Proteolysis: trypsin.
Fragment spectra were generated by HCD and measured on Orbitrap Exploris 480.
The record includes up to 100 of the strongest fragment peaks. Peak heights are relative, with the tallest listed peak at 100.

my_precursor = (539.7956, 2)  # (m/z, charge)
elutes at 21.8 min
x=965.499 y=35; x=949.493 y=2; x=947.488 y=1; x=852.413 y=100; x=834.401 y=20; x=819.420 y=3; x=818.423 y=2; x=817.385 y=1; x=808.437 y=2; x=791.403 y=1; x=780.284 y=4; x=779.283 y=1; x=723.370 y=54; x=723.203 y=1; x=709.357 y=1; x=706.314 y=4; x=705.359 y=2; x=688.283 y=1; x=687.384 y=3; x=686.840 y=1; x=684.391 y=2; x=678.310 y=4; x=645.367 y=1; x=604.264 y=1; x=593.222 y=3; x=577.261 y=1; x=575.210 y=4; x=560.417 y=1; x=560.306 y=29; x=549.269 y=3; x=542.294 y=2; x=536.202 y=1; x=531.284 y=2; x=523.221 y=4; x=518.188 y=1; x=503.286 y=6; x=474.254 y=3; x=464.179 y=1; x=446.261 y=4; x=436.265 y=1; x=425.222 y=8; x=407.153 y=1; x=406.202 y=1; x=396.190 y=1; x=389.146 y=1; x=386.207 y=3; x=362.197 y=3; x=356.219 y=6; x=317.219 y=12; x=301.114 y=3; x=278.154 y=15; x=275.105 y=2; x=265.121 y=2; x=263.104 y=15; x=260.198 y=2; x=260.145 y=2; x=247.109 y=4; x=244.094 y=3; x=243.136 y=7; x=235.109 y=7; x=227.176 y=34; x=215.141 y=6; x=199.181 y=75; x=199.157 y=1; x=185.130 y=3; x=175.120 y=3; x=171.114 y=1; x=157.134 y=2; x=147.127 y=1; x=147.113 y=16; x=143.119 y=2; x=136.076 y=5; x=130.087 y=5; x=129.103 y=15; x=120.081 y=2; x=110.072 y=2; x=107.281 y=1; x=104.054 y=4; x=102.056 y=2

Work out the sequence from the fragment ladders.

With a charge of 2+, the precursor at m/z 539.7956 amounts to 1077.577 Da as a neutral molecule.

y series, read from the C-terminus, beginning at water plus a proton (19.018):
y1 147.113: +128.095 = K
y2 260.198: +113.085 = L/I
y3 317.219: +57.021 = G
y4 446.261: +129.042 = E
y5 503.286: +57.025 = G
y6 560.306: +57.020 = G
y7 723.370: +163.064 = Y
y8 852.413: +129.043 = E
y9 965.499: +113.086 = L/I
From the end of the y ladder to the whole peptide (MH+): 113.08 = L/I

b series (read from the N-terminus; start 1.007, a proton):
b2 227.176: +226.169 = a gap consistent with L/I + L/I
b3 356.219: +129.043 = E

The matching peptide is ILEYGGEGIK; 1077.571 Da is its calculated mass. The ladders do not distinguish L from I.

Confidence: 99%
Fragment assignments: {"y8": 852.413, "a2": 199.181, "y7": 723.370, "y9": 965.499, "b2": 227.176, "y6": 560.306, "y8-H2O": 834.401, "y1": 147.113, "y1-H2O": 129.103, "y3": 317.219, "internal LE": 243.136, "b3": 356.219, "y5": 503.286, "internal LE-CO": 215.141, "y1-NH3": 130.087, "Y immonium": 136.076, "y4": 446.261, "internal GGEG": 301.114, "internal GGE": 244.094, "parent-NH3++": 531.284, "E immonium": 102.056, "internal GI-CO": 143.119, "y7-H2O": 705.359, "y6-H2O": 542.294, "y2": 260.198, "internal GI": 171.114, "internal LEY": 406.202, "y9-H2O": 947.488}